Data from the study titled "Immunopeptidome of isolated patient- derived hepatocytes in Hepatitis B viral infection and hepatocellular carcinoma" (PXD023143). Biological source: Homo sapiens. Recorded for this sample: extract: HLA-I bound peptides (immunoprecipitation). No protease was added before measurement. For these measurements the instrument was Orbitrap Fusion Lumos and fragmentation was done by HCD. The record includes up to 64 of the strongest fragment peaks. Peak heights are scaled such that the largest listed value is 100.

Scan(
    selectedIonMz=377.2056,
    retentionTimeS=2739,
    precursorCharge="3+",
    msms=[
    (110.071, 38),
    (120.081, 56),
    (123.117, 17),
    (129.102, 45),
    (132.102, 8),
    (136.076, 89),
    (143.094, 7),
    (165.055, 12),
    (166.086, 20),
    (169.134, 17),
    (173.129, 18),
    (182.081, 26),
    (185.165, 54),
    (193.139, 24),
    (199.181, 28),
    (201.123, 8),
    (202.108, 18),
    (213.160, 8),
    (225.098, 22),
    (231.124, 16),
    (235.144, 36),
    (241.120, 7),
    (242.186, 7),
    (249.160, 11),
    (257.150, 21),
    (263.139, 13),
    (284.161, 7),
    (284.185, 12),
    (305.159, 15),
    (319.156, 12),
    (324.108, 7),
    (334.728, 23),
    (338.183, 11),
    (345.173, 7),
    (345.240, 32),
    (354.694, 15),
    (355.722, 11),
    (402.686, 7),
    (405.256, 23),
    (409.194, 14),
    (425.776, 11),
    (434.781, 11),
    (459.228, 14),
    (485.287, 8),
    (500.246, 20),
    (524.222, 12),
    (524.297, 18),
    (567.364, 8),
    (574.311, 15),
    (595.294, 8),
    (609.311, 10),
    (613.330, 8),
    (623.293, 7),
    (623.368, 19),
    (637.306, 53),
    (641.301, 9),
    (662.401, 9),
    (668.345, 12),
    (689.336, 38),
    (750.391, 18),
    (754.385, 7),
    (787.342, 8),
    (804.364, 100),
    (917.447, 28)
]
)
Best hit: VIIDDRHVY - confident
Mods: none | Molecular formula: C51H80N14O15 | Calculated mass: 1128.5928 Da | Error: +2.0 ppm | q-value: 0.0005 | Protein's organism: Homo sapiens | Residues the ladder does not order: V1-I2, R6-V8
Interpreted peaks: 110.071 [H immonium], 136.076 [Y immonium], 182.081 [y1], 185.165 [a2], 213.160 [b2], 263.139 [y2-H2O], 345.173 [y5++], 402.686 [y6++], 409.194 [internal-DRH], 459.228 [y7++], 500.246 [internal-IDDR], 524.222 [internal-DDRH], 574.311 [y4], 689.336 [y5], 787.342 [y6-NH3], 804.364 [y6], 917.447 [y7]